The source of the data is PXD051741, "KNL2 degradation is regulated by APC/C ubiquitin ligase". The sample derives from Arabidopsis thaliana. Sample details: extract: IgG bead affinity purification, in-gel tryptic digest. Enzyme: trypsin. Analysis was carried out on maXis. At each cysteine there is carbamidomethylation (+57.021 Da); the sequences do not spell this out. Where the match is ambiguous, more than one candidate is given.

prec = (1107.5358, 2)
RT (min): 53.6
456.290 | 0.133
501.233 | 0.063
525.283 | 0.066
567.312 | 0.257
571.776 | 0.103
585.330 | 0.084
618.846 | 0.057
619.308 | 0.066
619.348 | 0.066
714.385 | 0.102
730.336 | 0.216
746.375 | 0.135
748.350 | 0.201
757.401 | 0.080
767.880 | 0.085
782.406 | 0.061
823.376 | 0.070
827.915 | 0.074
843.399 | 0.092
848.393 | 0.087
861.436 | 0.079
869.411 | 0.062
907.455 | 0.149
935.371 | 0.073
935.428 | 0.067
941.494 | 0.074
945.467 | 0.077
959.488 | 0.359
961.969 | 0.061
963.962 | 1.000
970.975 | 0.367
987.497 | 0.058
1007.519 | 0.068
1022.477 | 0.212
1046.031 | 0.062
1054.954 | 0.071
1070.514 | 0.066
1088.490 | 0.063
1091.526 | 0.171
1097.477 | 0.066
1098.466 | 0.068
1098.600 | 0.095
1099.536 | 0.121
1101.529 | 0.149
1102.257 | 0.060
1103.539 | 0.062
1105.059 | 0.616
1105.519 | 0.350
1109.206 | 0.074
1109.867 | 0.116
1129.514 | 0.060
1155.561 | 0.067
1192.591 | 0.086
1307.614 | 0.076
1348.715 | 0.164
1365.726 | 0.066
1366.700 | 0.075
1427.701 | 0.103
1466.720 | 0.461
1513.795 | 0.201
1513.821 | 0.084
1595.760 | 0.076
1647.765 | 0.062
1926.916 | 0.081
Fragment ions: 567.312 = y5, 907.455 = y8, 1022.477 = y9, 1466.720 = y13, 1595.760 = y14, 1926.916 = y17, 963.962 = y17++, 619.308 = b6, 748.350 = b7, 1192.591 = b11, 1307.614 = b12, 1647.765 = b15, 1103.539 = y10-H2O, 730.336 = b7-H2O
Candidate sequences:
1. STVPFSEPFTVDPENPPPEK | fairly confident, 90%
Calculated mass: 2213.0528 Da
Backbone bonds with an ion: 6 of 19
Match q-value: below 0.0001